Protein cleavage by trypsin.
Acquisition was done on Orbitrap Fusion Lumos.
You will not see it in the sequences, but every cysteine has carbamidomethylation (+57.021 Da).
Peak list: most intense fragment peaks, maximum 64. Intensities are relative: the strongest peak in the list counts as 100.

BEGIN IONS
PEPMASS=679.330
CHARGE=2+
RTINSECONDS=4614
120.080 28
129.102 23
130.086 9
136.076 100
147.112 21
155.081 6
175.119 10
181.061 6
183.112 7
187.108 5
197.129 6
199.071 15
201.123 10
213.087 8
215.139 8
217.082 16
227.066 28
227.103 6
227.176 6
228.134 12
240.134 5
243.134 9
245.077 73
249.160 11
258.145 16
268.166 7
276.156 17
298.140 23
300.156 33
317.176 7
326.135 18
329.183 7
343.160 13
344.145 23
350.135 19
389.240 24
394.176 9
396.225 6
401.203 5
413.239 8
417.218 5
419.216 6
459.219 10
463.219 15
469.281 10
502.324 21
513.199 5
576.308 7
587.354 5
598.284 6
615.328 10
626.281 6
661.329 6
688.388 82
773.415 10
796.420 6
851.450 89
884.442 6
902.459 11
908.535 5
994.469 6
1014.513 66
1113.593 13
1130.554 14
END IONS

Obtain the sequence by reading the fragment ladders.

Charge 2+ and m/z 679.330 put the neutral mass of the precursor at 1356.645 Da.

From a start of water plus a proton (19.018), the y ions read from the C-terminal end:
y1 147.112: +128.094 = K
y2 276.156: +129.044 = E
y3 389.240: +113.084 = L/I
y4 502.324: +113.084 = L/I
y 688.388: +186.064 = maybe W, or A + D, or E + G; order not shown
y 851.450: +163.062 = Y
y 1014.513: +163.063 = Y
y 1113.593: +99.080 = V
What is left from the last y ion to MH+: 244.06 = maybe D + E; order not shown

For the b series, read from the N-terminus and start from a proton (1.007):
b2 245.077: +244.070 = maybe D + E, or M(+15.99) + P; order not shown
b3 344.145: +99.068 = V

Sequence with mass gaps: [gap 244.070]VYY[gap 186.064]LLEK. Any L could be I.

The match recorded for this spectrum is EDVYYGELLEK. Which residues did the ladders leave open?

Gap 244.070 -> ED (244.070)
Gap 186.064 -> GE (186.064)
Its calculated mass is 1356.645 Da, and the precursor gives 1356.645.

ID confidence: high, 99%
Fragment ions: {"y1-18": 129.102, "y1-17": 130.086, "immonium Y": 136.076, "y1": 147.112, "EL-28 internal": 215.139, "a2": 217.082, "b2-18": 227.066, "LL internal": 227.176, "EL internal": 243.134, "b2": 245.077, "y2-18": 258.145, "y2": 276.156, "GEL internal": 300.156, "b3-18": 326.135, "b3": 344.145, "YGE internal": 350.135, "y3": 389.240, "GELL internal": 413.239, "YGEL internal": 463.219, "y4": 502.324, "YYGE internal": 513.199, "y6": 688.388, "y7": 851.450, "y8": 1014.513, "y9": 1113.593}